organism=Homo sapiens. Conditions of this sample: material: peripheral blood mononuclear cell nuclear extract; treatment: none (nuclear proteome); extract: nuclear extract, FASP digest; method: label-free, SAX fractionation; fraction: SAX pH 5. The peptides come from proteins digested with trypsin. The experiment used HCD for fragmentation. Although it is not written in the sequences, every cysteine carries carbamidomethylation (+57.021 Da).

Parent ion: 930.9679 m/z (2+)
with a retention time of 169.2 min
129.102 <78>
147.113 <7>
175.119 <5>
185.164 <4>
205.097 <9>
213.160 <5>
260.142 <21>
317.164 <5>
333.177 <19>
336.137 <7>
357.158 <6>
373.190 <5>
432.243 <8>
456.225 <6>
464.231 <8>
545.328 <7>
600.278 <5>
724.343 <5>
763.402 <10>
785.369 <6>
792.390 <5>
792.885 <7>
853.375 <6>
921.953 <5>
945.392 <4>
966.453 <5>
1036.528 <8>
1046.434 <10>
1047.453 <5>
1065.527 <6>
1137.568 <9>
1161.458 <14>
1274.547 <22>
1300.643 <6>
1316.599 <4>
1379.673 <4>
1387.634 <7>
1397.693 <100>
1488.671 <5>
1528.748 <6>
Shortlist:
1. FGMKPYTSFQELVGEK | 99%
PTMs: none
Monoisotopic mass: 1859.9128 Da
Share of listed intensity explained: 70%
Neutral mass: 1859.921 Da
Order not shown by the fragments: F1-G2, S8-E11, G14-E15
Peak assignments:
129.102 <78> <y1-H2O>
147.113 <7> <y1>
175.119 <5> <n/a>
185.164 <4> <n/a>
205.097 <9> <b2>
213.160 <5> <n/a>
260.142 <21> <int(MK)>
317.164 <5> <int(GMK)>
333.177 <19> <y3>
336.137 <7> <b3>
357.158 <6> <n/a>
373.190 <5> <n/a>
432.243 <8> <y4>
456.225 <6> <n/a>
464.231 <8> <b4>
545.328 <7> <y5>
600.278 <5> <n/a>
724.343 <5> <b6>
763.402 <10> <y13^2>
785.369 <6> <n/a>
792.390 <5> <n/a>
792.885 <7> <n/a>
853.375 <6> <n/a>
921.953 <5> <precursor-H2O^2>
945.392 <4> <n/a>
966.453 <5> <n/a>
1036.528 <8> <y9>
1046.434 <10> <n/a>
1047.453 <5> <n/a>
1065.527 <6> <n/a>
1137.568 <9> <y10>
1161.458 <14> <n/a>
1274.547 <22> <n/a>
1300.643 <6> <y11>
1316.599 <4> <b11>
1379.673 <4> <y12-H2O>
1387.634 <7> <n/a>
1397.693 <100> <y12>
1488.671 <5> <n/a>
1528.748 <6> <b13>
Probable co-eluting peptide: LVCTILDTCGQYFDR, 2+, precursor 930.93. Ions: 175.119 -> y1; 213.160 -> b2; 373.190 -> b3; 600.278 -> y4; 945.392 -> y7; 1046.434 -> y8; 1161.458 -> y9; 1274.547 -> y10; 1387.634 -> y11; 1488.671 -> y12